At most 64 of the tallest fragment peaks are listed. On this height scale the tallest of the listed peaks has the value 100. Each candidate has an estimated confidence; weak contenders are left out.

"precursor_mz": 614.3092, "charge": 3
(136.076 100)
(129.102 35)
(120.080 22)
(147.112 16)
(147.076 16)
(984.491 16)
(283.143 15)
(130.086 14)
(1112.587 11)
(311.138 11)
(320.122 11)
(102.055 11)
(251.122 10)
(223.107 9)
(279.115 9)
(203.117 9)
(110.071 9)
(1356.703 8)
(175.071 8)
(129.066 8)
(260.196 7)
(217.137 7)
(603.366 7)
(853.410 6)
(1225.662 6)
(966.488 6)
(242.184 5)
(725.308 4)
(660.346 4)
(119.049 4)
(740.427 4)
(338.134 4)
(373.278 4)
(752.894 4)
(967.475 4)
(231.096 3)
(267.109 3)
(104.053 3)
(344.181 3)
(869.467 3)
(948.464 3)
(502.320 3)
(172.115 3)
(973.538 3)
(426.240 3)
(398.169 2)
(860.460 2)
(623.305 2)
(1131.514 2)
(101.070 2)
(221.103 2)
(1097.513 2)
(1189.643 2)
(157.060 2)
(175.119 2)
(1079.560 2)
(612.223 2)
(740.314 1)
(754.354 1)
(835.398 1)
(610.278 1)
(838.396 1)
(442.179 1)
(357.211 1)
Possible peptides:
* SSYFMLKDEHTELLK - secure
Calculated monoisotopic mass: 1839.9077 Da
Matched intensity: 81%
Cleavages seen: 13 of 14
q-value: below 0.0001
Source protein: Benzoyl-CoA reductase, subunit C (HMPREF9195_01437, A0AA87NRR8)
Observed mass: 1839.906 Da
Order not shown by the fragments: none
Marked peaks: 102.055 (imm E), 104.053 (imm M), 110.071 (imm H), 120.080 (imm F), 129.102 (y1-H2O), 130.086 (y1-NH3), 136.076 (imm Y), 147.076 (a2), 147.112 (y1), 157.060 (b2-H2O), 175.071 (b2), 231.096 (TE internal), 242.184 (y2-H2O), 251.122 (FM-CO internal), 260.196 (y2), 267.109 (EH internal), 279.115 (FM internal), 283.143 (YF-CO internal), 311.138 (YF internal), 320.122 (b3-H2O), 338.134 (b3), 344.181 (TEL internal), 357.211 (LKD internal), 373.278 (y3), 398.169 (SYF internal), 442.179 (YFM internal), 502.320 (y4), 603.366 (y5), 740.427 (y6), 869.467 (y7), 966.488 (y8-H2O), 967.475 (y8-NH3), 984.491 (y8), 1112.587 (y9), 1225.662 (y10), 1356.703 (y11)

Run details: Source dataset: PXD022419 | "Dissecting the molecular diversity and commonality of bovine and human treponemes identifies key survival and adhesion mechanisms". Sample details: material: cell pellet. Protease for the digest: trypsin. Mass spectrometer: Q Exactive.